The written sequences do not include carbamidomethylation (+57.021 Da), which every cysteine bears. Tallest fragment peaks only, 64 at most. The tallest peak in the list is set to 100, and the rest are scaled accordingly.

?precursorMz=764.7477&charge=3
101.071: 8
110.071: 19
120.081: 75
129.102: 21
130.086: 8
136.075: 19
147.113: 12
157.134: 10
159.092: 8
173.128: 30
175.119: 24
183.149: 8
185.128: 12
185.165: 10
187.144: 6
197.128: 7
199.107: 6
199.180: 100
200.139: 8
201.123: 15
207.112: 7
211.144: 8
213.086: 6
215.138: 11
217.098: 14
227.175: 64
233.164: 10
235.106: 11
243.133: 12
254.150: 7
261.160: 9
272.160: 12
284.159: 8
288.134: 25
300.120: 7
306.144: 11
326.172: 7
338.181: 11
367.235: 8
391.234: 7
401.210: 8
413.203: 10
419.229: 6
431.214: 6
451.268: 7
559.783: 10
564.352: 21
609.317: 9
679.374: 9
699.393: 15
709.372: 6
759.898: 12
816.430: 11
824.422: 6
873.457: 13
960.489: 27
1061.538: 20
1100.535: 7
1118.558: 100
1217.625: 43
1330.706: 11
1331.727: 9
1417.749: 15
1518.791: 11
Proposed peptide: ILFSALETSLVGTSGHDLIYR - 99%
Molecular formula: C104H166N26O32; Calculated mass: 2291.2161 Da; Precursor error: +2.2 ppm; Matched intensity: 81%; Source protein: Ubiquitin carboxyl-terminal hydrolase 40 (USP40, Q9NVE5); Neutral mass: 2291.221 Da
Fragment matches:
ion	m/z
y1	175.119
y2	338.181
y3	451.268
y4	564.352
y5	679.374
y6	816.430
y7	873.457
y8	960.489
y9	1061.538
y10	1118.558
y10^2+	559.783
y11	1217.625
y11^2+	609.317
y12	1330.706
y13	1417.749
y13^2+	709.372
y14	1518.791
y14^2+	759.898
y15^2+	824.422
b2	227.175
a2	199.180
AL-CO internal	157.134
SL-CO internal	173.128
AL internal	185.128
SL internal	201.123
FS-CO internal	207.112
LE-CO internal	215.138
FS-H2O internal	217.098
LF-CO internal	233.164
FS internal	235.106
LE internal	243.133
SAL-H2O internal	254.150
LF internal	261.160
SAL internal	272.160
FSA-H2O internal	288.134
FSA internal	306.144
LFSA internal	419.229
LETS internal	431.214
imm H	110.071
imm F	120.081
imm Y	136.075

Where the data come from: Sample from Homo sapiens. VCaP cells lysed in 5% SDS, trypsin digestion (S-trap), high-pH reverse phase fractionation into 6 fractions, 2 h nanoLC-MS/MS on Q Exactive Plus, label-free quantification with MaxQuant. Recorded for this sample: strain: VCaP; material: prostate cancer cell line. Proteins were digested with trypsin. Spectra were recorded on Q Exactive Plus using HCD fragmentation.